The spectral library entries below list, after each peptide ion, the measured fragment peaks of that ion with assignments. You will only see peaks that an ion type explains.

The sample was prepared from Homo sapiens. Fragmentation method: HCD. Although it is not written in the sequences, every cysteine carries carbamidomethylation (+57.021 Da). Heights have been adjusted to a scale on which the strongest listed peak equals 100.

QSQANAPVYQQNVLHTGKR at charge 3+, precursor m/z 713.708
101.071	25	a1+
110.072	11	H immonium
136.076	32	Y immonium
169.133	9	PV-CO internal
175.119	24	y1+
197.129	9	PV internal
198.088	11	b2-H2O+
199.072	7	b2-NH3+
200.103	9	QA internal
216.098	17	b2+
327.130	27	b3-NH3+
360.237	8	y3+
398.167	13	b4-NH3+
461.285	18	y4+
512.212	8	b5-NH3+
582.263	10	b6-H2O+
583.248	27	b6-NH3+
590.833	7	y10++
598.344	25	y5+
672.364	28	y11++
707.705	44	p-H2O+++
711.429	23	y6+
721.897	8	y12++
761.912	12	y13-NH3++
770.424	100	y13++
778.388	13	b8-H2O+
805.943	31	y14++
862.966	26	y15++
898.486	22	y16++
924.544	15	y8+
941.456	7	b9-H2O+
954.002	10	y17-NH3++
1052.607	16	y9+
1180.657	14	y10+
1343.720	14	y11+
1539.849	7	y13+
Conf.: 0.99

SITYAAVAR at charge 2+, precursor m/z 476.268
136.076	6	Y immonium
158.093	4	y1-NH3+
171.114	1	AV internal
173.129	100	a2+
175.120	13	y1+
201.124	20	b2+
207.113	2	YA-CO internal
229.131	5	y2-NH3+
235.108	2	YA internal
237.124	28	TY-CO internal
246.157	4	y2+
247.108	1	TY-H2O internal
265.120	7	TY internal
284.162	8	b3-H2O+
302.172	5	b3+
306.146	2	YAA internal
328.199	3	y3-NH3+
336.157	5	TYA internal
345.227	5	y3+
407.192	2	TYAA internal
416.263	19	y4+
470.276	1	y5-NH3+
487.301	52	y5+
650.364	27	y6+
751.412	59	y7+
Conf.: 0.99

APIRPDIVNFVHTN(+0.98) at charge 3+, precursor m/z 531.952
110.072	24	H immonium
120.081	35	F immonium
141.102	20	a2+
169.097	14	b2+
213.087	10	PD internal
214.119	7	VN internal
235.092	10	y2+
237.135	13	VH internal
239.114	11	HT internal
354.141	31	y3-H2O+
372.151	41	y3+
438.281	9	b4+
453.211	14	y4-H2O+
471.219	24	y4+
482.272	8	IRPD internal
498.243	17	NFVH internal
600.282	8	y5-H2O+
618.286	24	y5+
650.361	50	b6+
692.409	25	PIRPDI internal
714.314	21	y6-H2O+
722.387	9	b13-NH3++
732.329	62	y6+
763.447	100	b7+
831.399	9	y7+
862.523	17	b8+
Conf.: 0.99

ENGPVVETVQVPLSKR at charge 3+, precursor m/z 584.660
101.071	10	Q immonium
102.055	10	a1+
127.087	6	GP-CO internal
155.082	10	GP internal
169.133	9	PV-CO internal
173.128	8	TV-CO internal
175.119	14	y1+
197.128	6	PV internal
201.124	10	TV internal
226.082	15	b2-H2O+
228.134	8	VQ internal
229.118	6	VE internal
244.092	5	b2+
254.149	7	GPV internal
300.695	16	y5++
312.155	7	VET-H2O internal
330.165	5	VET internal
390.247	5	y3+
479.226	8	b5-H2O+
484.624	5	y13+++
514.318	8	y9++
569.833	6	y10-H2O++
578.838	20	y10++
600.383	100	y5+
628.373	31	y11++
677.908	8	y12++
699.453	23	y6+
726.436	9	y13++
808.384	5	b8-H2O+
827.511	33	y7+
926.581	9	y8+
1027.630	13	y9+
1156.666	11	y10+
1255.743	4	y11+
Conf.: 0.99

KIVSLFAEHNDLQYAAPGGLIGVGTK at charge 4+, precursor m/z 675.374
120.082	10	F immonium
129.104	12	y1-H2O+
136.077	43	Y immonium
147.115	2	y1+
155.083	5	PG internal
159.078	3	GT internal
207.116	3	YA-CO internal
212.105	7	PGG internal
235.111	5	YA internal
305.186	6	y3+
325.191	9	PGGL internal
438.273	3	PGGLI internal
449.777	100	y10++
461.276	19	y5+
485.297	8	y11++
495.298	3	PGGLIG internal
541.377	2	b5+
574.362	14	y6+
627.834	22	b11++
684.377	24	b12++
687.447	2	y7+
739.399	2	b13-H2O++
739.895	7	b13-NH3++
744.465	14	y8+
748.407	84	b13++
801.492	33	y9+
829.939	37	b14++
856.459	2	b15-H2O++
856.952	4	b15-NH3++
865.462	24	b15++
880.532	5	y10-H2O+
898.545	91	y10+
900.986	13	b16++
969.588	12	y11+
Conf.: 0.99